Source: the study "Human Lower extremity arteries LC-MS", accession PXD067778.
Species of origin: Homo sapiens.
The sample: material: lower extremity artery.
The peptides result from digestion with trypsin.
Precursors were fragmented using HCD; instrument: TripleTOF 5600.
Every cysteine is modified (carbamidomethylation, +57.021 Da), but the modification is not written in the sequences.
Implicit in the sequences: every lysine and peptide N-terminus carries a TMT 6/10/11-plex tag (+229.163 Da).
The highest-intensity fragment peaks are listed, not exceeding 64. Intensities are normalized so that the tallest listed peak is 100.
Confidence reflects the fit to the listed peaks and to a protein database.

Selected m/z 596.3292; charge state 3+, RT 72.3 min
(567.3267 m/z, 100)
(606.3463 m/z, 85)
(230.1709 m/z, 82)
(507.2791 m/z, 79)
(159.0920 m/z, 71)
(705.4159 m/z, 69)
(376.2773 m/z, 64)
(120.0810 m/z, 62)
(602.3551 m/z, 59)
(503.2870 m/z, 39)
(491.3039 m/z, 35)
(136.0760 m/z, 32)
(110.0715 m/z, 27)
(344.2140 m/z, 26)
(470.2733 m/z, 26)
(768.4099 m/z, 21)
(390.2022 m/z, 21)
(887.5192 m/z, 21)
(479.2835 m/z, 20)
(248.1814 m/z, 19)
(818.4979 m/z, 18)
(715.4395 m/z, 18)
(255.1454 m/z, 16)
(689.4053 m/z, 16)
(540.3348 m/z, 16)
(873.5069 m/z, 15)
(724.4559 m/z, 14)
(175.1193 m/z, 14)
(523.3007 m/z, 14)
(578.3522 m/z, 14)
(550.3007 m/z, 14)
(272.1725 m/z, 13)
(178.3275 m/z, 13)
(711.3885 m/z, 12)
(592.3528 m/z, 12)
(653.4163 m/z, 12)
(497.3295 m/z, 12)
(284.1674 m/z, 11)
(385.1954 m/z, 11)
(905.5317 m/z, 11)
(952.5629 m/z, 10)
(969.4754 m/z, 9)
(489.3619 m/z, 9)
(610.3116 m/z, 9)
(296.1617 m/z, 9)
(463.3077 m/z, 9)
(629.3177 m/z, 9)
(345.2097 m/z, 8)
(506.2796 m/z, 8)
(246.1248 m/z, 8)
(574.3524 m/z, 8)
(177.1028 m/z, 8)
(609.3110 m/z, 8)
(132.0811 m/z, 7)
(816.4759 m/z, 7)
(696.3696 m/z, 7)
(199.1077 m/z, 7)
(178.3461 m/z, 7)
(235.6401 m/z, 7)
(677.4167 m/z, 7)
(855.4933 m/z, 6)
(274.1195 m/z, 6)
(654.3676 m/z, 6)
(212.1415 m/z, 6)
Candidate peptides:
  NYVVLSWEPPTPR (confidence 0.99)
Calculated mass: 1785.9617 Da; Error: +2.3 ppm; Bond coverage: 11 of 12; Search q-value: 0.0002; Protein match: Myomesin-2 (MYOM2, P54296); Residues the ladder does not order: P10-T11
Identified fragments:
ion	m/z
y1	175.1193
y2	272.1725
y4	470.2733
y4(2+)	235.6401
y5	567.3267
y5(2+)	284.1674
y6	696.3696
y8	969.4754
b1	344.2140
b2	507.2791
b3	606.3463
b4	705.4159
b5	818.4979
b6	905.5317
y2-17	255.1454
y5-17	550.3007
b6-18	887.5192
a2	479.2835
a3	578.3522
a4	677.4167
PT internal	199.1077
SW-28 internal	246.1248
SW internal	274.1195
PPT internal	296.1617
Y immonium	136.0760
W immonium	159.0920
whole tag	230.1709